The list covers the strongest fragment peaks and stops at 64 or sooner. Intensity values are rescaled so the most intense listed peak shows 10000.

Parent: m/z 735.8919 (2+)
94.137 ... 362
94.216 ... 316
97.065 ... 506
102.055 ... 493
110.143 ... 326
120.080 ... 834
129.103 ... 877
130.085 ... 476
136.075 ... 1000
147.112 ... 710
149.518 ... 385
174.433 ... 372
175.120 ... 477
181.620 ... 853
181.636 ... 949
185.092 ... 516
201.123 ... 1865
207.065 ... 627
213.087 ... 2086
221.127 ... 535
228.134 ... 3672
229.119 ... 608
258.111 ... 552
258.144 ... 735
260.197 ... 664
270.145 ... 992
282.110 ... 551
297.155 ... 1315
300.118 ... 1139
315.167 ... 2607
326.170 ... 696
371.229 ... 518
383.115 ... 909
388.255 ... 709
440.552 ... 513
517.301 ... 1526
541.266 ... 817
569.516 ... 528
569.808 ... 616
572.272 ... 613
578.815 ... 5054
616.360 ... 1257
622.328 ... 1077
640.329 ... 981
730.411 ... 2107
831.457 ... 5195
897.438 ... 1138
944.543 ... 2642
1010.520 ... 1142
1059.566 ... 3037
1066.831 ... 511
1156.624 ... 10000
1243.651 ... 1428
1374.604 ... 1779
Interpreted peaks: 102.055 = immonium E, 129.103 = y1-H2O, 130.085 = y1-NH3, 147.112 = y1, 185.092 = int SP, 201.123 = int LS, 213.087 = int PD, 228.134 = b3, 229.119 = int DL, 258.144 = int GLS, 260.197 = y2, 282.110 = int SPD-H2O, 297.155 = b4-H2O, 300.118 = int SPD, 315.167 = b4, 326.170 = int PDL, 371.229 = y3-NH3, 388.255 = y3, 517.301 = y4, 569.808 = y10-H2O^2, 578.815 = y10^2, 616.360 = y5, 622.328 = y11^2, 640.329 = b7, 730.411 = y6, 831.457 = y7, 944.543 = y8, 1059.566 = y9, 1156.624 = y10, 1243.651 = y11
Best candidate: GGLSPDLTNVEQIK
Confidence: 99%
Next best: none close
Mods: none
Formula: C63H107N17O23
Precursor mass error: -2.3 ppm
Explained intensity: 76%
Bond coverage: 11 of 13
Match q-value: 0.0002
Precursor neutral mass: 1469.769 Da
Termini: one end was not made by the enzyme
Residues whose order the peaks leave open: G1-L3

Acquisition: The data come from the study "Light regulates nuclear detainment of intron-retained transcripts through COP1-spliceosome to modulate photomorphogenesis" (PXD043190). The sample analysed here came from Arabidopsis thaliana. The peptides result from digestion with trypsin. Data were collected with HCD fragmentation on Orbitrap Fusion.